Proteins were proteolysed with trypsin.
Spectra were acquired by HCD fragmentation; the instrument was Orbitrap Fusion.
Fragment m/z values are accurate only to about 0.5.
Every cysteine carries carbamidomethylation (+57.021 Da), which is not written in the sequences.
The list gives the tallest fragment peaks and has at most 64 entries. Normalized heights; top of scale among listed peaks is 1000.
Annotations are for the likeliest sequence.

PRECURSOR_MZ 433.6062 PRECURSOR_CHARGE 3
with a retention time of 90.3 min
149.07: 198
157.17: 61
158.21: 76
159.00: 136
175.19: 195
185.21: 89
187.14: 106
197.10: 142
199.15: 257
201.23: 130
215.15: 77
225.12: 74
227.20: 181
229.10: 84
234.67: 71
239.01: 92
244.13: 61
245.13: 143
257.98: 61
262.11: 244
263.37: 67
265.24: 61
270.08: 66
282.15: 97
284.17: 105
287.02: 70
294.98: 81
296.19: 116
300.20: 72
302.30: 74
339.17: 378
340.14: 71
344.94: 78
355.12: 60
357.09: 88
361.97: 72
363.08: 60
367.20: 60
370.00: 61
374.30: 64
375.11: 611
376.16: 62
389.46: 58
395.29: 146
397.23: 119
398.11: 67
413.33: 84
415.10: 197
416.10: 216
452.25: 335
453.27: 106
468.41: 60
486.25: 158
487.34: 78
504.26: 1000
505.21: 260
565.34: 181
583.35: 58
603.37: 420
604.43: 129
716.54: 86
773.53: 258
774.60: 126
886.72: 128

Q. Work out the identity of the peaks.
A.
157.17: y1-H2O
175.19: y1
199.15: a2
227.20: b2
244.13: y2-H2O
245.13: y2-NH3
262.11: y2
296.19: b3-H2O
302.30: y5++
375.11: y3
376.16: y3 isotope
389.46: b8-H2O++
395.29: b4-H2O
413.33: b4
486.25: y4-H2O
504.26: y4
505.21: y4 isotope
583.35: b6
603.37: y5
604.43: y5 isotope
716.54: y6
773.53: y7
774.60: y7 isotope
886.72: y8

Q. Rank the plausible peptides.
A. LLSVIGLVEISR (prob. 99%)

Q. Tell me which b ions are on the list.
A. b2, b4 and b6.